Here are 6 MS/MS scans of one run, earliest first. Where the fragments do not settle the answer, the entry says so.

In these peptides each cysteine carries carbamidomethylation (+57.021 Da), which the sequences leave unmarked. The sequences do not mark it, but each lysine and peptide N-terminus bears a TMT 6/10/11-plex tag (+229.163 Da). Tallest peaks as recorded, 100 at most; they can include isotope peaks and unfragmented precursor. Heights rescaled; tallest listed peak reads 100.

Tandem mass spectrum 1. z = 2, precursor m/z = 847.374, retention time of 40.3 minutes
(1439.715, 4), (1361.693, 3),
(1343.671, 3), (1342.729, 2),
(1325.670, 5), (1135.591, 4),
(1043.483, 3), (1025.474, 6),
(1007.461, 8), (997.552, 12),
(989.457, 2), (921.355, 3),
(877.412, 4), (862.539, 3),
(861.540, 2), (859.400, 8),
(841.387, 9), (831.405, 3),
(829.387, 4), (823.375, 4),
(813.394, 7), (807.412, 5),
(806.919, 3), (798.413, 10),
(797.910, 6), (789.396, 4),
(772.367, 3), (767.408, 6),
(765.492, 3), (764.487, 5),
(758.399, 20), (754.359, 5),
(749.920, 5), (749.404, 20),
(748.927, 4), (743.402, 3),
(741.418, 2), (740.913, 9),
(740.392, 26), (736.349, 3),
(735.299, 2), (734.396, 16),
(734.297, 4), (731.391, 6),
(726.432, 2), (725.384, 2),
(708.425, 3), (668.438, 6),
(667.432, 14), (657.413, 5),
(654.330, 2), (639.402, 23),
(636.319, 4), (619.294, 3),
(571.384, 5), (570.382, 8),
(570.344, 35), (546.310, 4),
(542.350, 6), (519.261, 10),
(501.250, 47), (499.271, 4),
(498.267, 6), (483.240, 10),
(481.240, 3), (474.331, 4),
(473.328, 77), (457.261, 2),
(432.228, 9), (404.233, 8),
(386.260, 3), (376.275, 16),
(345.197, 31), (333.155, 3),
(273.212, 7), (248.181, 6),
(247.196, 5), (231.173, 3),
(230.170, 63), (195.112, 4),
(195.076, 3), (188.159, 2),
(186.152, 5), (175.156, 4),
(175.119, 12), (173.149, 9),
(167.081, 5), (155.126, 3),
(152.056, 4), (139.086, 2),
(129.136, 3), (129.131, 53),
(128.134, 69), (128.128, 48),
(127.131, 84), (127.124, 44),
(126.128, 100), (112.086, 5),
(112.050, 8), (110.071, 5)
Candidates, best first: {"DSS[Phospho]PSSSPS[Phospho]PK": "90%", "DSS[Phospho]PSSS[Phospho]PSPK": "5%"}
PTMs: phosphorylation on S3 and phosphorylation on S9
Elemental formula: C59[13C]8H112N14[15N]2O30P2
Bonds covered: 4 of 10
Neutral mass: 1692.733 Da
Residues the ladder does not order: S3-S9
Labelled peaks (top candidate):
reporter 126.128
reporter 127.131
y2 473.328
reporter 128.134
cleaved tag 230.170
reporter 129.131
reporter 128.128
b3-H3PO4 501.250
reporter 127.124
b1 345.197
y4-H3PO4 639.402
y1 376.275
y8-H3PO4 997.552
b2 432.228
a2 404.233
b7-H3PO4 859.400
y3-H3PO4 542.350
y2 isotope 474.331
b6-H3PO4 772.367
cleaved tag isotope 231.173
reporter 129.136
y5-H3PO4 726.432

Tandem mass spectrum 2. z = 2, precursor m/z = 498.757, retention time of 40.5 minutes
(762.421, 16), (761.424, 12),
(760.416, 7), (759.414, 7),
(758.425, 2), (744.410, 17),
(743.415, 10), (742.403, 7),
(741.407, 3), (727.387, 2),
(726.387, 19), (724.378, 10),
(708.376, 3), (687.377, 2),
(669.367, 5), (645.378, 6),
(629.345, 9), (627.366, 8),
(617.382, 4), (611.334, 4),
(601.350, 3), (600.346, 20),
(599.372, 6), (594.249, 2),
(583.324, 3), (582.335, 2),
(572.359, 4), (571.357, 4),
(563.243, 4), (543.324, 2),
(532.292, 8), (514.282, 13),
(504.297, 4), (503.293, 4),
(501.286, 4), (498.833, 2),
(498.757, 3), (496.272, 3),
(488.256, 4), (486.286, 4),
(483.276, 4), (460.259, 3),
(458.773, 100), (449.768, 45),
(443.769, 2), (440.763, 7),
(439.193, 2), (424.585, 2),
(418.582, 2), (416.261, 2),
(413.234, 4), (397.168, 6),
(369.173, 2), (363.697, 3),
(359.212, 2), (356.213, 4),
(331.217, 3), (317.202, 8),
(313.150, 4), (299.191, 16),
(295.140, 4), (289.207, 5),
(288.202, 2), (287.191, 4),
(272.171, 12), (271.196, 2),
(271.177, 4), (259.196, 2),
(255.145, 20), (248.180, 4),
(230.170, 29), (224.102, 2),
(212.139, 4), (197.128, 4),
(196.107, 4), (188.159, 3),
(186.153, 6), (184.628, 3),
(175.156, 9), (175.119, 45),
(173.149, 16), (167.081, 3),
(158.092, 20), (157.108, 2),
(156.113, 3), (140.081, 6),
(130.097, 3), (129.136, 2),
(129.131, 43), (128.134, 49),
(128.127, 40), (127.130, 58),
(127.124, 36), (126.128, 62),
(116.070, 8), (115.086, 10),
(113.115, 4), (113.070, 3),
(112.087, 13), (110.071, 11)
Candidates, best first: {"S[Phospho]GGTPIR": "99%"}
PTMs: phosphorylation on S1
Elemental formula: C36[13C]4H71N11[15N]O15P
Bonds covered: 4 of 6
Neutral mass: 995.499 Da
Residues the ladder does not order: G3-P5
Labelled peaks:
reporter 126.128
reporter 127.130
reporter 128.134
y1 175.119
precursor-H3PO4(2+) 449.768
reporter 129.131
reporter 128.127
reporter 127.124
cleaved tag 230.170
y6 600.346
y1-NH3 158.092
b4-H3PO4 514.282
imm. R-NH3 112.087
b1 397.168
b3-H3PO4 413.234
b5-H3PO4 611.334
b2-H3PO4 356.213
y2-NH3 271.177
internal GGTP 313.150
y6-NH3 583.324
y6 isotope 601.350
precursor(2+) 498.757
y5 543.324
b4-H2O 594.249
a1 369.173
y1-H2O 157.108
y6-H2O 582.335
reporter 129.136
y2 288.202

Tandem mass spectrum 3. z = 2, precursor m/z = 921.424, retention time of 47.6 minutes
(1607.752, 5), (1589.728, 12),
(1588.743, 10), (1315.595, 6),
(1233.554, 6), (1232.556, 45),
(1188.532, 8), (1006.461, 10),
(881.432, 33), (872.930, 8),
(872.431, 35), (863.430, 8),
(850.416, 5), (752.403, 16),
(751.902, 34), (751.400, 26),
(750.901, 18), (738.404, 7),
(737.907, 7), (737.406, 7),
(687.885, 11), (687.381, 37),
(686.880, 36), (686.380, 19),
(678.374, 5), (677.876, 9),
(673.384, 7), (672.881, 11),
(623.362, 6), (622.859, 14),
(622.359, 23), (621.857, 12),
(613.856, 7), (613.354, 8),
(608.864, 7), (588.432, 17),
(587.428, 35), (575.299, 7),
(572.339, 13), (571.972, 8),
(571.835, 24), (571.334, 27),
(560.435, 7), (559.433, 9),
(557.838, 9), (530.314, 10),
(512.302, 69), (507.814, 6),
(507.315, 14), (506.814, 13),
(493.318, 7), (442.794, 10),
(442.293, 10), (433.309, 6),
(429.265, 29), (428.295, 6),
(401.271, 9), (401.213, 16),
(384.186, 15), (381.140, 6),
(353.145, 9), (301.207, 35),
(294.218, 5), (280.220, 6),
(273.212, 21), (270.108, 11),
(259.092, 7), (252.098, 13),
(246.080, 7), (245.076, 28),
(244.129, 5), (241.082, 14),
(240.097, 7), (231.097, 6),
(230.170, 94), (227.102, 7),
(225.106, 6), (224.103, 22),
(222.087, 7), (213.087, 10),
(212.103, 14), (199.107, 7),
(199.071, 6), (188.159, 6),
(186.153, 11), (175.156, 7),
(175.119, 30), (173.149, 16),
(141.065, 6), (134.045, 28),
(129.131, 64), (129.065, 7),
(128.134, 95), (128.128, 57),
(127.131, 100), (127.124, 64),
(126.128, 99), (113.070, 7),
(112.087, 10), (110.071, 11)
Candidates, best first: {"AQT[Phospho]PESCGSLTPER": "90%"}
PTMs: phosphorylation on T3
Elemental formula: C69[13C]4H122N20[15N]O30PS
Bonds covered: 6 of 13
Neutral mass: 1840.833 Da
Residues the ladder does not order: P4-E5, S6-T11, P12-E13
Labelled peaks:
reporter 127.131
reporter 126.128
reporter 128.134
cleaved tag 230.170
b3-H3PO4 512.302
reporter 127.124
reporter 129.131
reporter 128.128
y11 1232.556
precursor-H3PO4(2+) 872.431
b1 301.207
y1 175.119
b2 429.265
a1 273.212
y3 401.213
y3-NH3 384.186
imm. R-NH3 112.087
y9 1006.461
a2 401.271
precursor-H3PO4(2+) isotope 872.930
y11 isotope 1233.554
y12-H3PO4 1315.595

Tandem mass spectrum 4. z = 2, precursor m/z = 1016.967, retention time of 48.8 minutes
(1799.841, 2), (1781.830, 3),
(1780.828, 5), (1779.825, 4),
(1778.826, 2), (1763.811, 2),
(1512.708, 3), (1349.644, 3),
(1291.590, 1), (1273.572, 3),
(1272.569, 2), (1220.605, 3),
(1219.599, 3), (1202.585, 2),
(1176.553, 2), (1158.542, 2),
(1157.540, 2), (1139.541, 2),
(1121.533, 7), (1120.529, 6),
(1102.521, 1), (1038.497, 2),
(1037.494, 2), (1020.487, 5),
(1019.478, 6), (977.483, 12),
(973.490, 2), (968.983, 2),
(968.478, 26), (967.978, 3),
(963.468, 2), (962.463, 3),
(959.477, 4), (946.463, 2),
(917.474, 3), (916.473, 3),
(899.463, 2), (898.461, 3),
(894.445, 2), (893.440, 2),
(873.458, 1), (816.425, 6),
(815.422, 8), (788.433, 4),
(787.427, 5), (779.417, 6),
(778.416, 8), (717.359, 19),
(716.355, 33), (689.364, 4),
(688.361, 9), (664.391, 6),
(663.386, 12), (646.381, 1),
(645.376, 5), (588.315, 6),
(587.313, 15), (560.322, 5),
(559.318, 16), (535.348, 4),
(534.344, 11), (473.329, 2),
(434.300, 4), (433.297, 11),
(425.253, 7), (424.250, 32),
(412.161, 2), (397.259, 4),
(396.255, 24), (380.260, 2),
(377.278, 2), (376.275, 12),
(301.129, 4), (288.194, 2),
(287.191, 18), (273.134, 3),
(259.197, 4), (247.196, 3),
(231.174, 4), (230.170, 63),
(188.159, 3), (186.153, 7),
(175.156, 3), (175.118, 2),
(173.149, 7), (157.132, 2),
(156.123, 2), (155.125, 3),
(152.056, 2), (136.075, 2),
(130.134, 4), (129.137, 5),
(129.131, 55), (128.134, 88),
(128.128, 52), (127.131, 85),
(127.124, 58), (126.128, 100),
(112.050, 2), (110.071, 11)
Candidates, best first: {"GHYEVTGS[Phospho]DDETGK": "98%"}
PTMs: phosphorylation on S8
Elemental formula: C77[13C]8H132N19[15N]2O34P
Bonds covered: 13 of 13
Neutral mass: 2031.919 Da
Residues the ladder does not order: none
Labelled peaks:
reporter 126.128
reporter 128.134
reporter 127.131
cleaved tag 230.170
reporter 127.124
reporter 129.131
reporter 128.128
b4 716.355
b2 424.250
a2 396.255
b4 isotope 717.359
b1 287.191
a3 559.318
b3 587.313
y4 663.386
y1 376.275
imm. H 110.071
y2 433.297
y3 534.344
a4 688.361
b5 815.422
y5 778.416
b2 isotope 425.253
y9-H3PO4 isotope 1121.533
b5 isotope 816.425
y8-H3PO4 1019.478
y4 isotope 664.391
y5 isotope 779.417
b3 isotope 588.315
y9-H3PO4 1120.529
a3 isotope 560.322
y4-H2O 645.376
reporter 129.137
y8-H3PO4 isotope 1020.487
a5 787.427
internal HY 301.129
reporter 130.134
cleaved tag isotope 231.174
a5 isotope 788.433
a1 259.197
a4 isotope 689.364
a2 isotope 397.259
y3 isotope 535.348
y2 isotope 434.300
b6 916.473
y10-H3PO4 1219.599
internal HY-CO 273.134
b10-H3PO4 isotope 1273.572
b6 isotope 917.474
b6-H2O 898.461
y10-H3PO4 isotope 1220.605
precursor-H3PO4(2+) 967.978
y7-H3PO4 962.463
y6 isotope 894.445
y7-H3PO4 isotope 963.468
b6-H2O isotope 899.463
b7 973.490
y6 893.440
b9-H3PO4 1157.540
b10-H3PO4 1272.569
imm. Y 136.075
y1 isotope 377.278
b1 isotope 288.194
b9-H3PO4 isotope 1158.542
y4-H2O isotope 646.381

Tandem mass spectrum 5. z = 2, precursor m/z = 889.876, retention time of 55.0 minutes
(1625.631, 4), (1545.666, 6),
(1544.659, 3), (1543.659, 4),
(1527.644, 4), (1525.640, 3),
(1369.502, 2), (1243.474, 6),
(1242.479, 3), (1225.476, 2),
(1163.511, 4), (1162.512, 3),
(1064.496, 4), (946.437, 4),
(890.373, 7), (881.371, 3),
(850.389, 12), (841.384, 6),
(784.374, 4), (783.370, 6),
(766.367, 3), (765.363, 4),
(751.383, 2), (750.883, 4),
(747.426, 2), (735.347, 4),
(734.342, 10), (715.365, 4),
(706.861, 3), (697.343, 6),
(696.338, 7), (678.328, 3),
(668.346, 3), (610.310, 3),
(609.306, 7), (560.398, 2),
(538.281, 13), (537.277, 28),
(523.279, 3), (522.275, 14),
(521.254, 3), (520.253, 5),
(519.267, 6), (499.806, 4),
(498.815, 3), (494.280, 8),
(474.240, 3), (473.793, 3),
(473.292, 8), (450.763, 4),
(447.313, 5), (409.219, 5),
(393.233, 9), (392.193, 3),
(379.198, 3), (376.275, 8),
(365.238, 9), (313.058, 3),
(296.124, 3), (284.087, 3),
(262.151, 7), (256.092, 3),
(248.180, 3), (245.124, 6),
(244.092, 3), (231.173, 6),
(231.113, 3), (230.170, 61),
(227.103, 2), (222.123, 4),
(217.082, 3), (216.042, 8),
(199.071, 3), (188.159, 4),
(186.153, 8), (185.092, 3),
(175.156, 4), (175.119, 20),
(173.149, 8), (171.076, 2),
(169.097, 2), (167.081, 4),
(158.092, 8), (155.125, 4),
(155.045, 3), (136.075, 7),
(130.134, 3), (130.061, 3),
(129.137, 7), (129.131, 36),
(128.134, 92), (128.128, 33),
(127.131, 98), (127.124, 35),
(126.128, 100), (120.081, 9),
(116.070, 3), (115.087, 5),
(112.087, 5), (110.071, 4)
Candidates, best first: {"YESSSY[Phospho]TDQFSR": "70%", "YESSS[Phospho]YTDQFSR": "20%", "YESSSYT[Phospho]DQFSR": "5%"}
Neutral mass: 1777.737 Da
Labelled peaks (top candidate):
reporter 126.128
reporter 127.131
reporter 128.134
cleaved tag 230.170
reporter 129.131
reporter 127.124
reporter 128.128
y4 537.277
y1 175.119
b2 522.275
y4 isotope 538.281
a1 365.238
imm. F 120.081
b1 393.233
y1-NH3 158.092
imm. Y(ph) 216.042
a2 494.280
reporter 129.137
y2 262.151
b3 609.306
b4 696.338
imm. Y 136.075
cleaved tag isotope 231.173
b5 783.370
y4-H2O 519.267
b4 isotope 697.343
y2-NH3 245.124
imm. R-NH3 112.087
y4-NH3 520.253
y3 409.219
b5 isotope 784.374
b5-H2O 765.363
y3-NH3 392.193
b2 isotope 523.279
b8 1242.479
b5-H2O isotope 766.367
precursor-NH3(2+) 881.371
reporter 130.134
a4 668.346
b4-H2O 678.328
b3 isotope 610.310
y4-NH3 isotope 521.254
y11-NH3 1369.502

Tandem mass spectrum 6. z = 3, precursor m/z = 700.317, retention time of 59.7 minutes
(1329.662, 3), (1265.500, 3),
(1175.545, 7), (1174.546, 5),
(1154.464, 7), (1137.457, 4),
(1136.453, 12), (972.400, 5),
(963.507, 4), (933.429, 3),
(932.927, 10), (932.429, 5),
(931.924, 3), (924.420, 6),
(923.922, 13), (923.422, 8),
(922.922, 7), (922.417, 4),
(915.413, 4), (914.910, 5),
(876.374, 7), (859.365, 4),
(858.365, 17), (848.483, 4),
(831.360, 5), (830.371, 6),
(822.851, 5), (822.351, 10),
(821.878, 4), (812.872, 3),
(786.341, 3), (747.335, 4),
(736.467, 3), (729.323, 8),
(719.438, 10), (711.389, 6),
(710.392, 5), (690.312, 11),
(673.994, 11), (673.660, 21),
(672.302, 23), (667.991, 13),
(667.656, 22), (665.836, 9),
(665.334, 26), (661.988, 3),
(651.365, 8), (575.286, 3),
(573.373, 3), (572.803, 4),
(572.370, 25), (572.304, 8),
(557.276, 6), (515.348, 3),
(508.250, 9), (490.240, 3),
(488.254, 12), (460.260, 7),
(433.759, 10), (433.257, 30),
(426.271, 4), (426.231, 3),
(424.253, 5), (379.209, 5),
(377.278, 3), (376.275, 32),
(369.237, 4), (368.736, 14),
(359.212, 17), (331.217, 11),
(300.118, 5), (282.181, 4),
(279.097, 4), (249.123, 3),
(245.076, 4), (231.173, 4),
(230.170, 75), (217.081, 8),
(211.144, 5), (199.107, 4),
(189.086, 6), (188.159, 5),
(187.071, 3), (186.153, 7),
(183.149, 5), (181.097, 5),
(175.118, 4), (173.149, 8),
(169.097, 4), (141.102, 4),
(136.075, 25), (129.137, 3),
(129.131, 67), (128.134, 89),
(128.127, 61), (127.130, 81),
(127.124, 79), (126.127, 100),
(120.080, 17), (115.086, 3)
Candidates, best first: {"EES[Phospho]DGEYDEFGRK": "99%"}
PTMs: phosphorylation on S3
Elemental formula: C81[13C]8H134N19[15N]2O35P
Bonds covered: 7 of 12
Neutral mass: 2097.929 Da
Residues the ladder does not order: S3-D4, G5-E6, Y7-D8, F10-R12
Labelled peaks:
reporter 126.127
reporter 128.134
reporter 127.130
reporter 127.124
cleaved tag 230.170
reporter 129.131
reporter 128.127
y1 376.275
y5(2+) 433.257
y9(2+) 665.334
y3-NH3 572.370
imm. Y 136.075
b4-H3PO4 672.302
precursor-H3PO4(3+) 667.656
imm. F 120.080
b1 359.212
b6-H3PO4 858.365
y4(2+) 368.736
precursor-H3PO4(3+) isotope 667.991
b8-H3PO4 1136.453
b2 488.254
a1 331.217
y5(2+) isotope 433.759
y4-NH3 719.438
y9(2+) isotope 665.836
y7(2+) 572.304
b5-H3PO4 729.323
internal DE-CO 217.081
a2 460.260
b3-H3PO4 557.276
y5-H2O(2+) 424.253
internal YD 279.097
y7(2+) isotope 572.803
y12-H3PO4(2+) 821.878
internal DE 245.076
y5-NH3 848.483
y4(2+) isotope 369.237
y6-NH3 963.507
b8-H3PO4 isotope 1137.457
b6-H3PO4 isotope 859.365
cleaved tag isotope 231.173
reporter 129.137
internal GE 187.071
b9-H3PO4 1265.500
y2-NH3 515.348
y1 isotope 377.278
y4 736.467
internal EFGR 490.240
y3-NH3 isotope 573.373
y9 1329.662

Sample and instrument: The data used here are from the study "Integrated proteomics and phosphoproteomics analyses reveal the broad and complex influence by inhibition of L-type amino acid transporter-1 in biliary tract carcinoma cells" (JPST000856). The sample was taken from Homo sapiens. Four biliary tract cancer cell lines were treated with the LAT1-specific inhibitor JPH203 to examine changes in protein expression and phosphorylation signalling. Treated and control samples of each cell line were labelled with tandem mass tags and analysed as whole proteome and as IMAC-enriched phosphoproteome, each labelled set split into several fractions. Recorded for this sample: strain: HuCCT1; material: biliary tract cancer cells; extract: IMAC phosphopeptide enrichment. For digestion, trypsin was used. MS used: Q Exactive.